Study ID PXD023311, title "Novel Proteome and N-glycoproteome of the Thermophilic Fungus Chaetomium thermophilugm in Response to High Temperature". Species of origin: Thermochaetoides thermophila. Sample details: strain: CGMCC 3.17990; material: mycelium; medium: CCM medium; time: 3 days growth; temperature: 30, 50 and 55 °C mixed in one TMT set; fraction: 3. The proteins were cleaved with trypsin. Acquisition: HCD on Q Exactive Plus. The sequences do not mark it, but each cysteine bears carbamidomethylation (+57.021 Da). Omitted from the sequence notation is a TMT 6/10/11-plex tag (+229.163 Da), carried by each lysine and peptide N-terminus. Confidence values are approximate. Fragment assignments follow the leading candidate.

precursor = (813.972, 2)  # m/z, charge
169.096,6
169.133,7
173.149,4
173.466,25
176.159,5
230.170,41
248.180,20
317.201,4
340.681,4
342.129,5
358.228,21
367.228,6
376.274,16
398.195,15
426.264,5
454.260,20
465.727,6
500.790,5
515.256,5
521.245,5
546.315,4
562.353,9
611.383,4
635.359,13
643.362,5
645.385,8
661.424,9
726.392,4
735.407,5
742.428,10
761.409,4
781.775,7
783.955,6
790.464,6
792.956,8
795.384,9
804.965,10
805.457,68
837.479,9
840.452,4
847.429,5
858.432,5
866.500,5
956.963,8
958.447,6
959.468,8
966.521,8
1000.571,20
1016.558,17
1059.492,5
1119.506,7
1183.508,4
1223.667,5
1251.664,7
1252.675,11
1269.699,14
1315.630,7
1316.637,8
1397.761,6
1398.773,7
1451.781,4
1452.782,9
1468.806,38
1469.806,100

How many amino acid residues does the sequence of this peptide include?
A total of 9 residues.

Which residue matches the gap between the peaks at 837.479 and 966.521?
The residue mass of glutamate (E) is 129.043, which matches the gap of 129.042.

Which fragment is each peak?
{"y1 +K": 376.274, "y2 +W": 562.353, "y3 +V": 661.424, "y4 +E": 790.464, "y6 +PE": 1016.558, "y8^2 +PR": 635.359, "b1 +Q": 358.228, "b3 +PR": 611.383, "b5 +PE": 837.479, "b6 +E": 966.521, "b8 +VW": 1251.664, "y8-NH3": 1252.675, "a8": 1223.667, "parent-H2O^2": 804.965, "parent-NH3^2": 805.457, "cleaved tag": 230.170}

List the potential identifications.
* QPRPEEVWK [confident]

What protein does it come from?
N-acetyltransferase-like protein (CTHT_0055410, G0SC02, Chaetomium thermophilum), residues 97 to 105.

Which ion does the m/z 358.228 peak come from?
m/z: 358.228 | Ion: b1 | Description: the first residue (Q), charge 1+

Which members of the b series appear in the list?
b1, b3, b5, b6 and b8.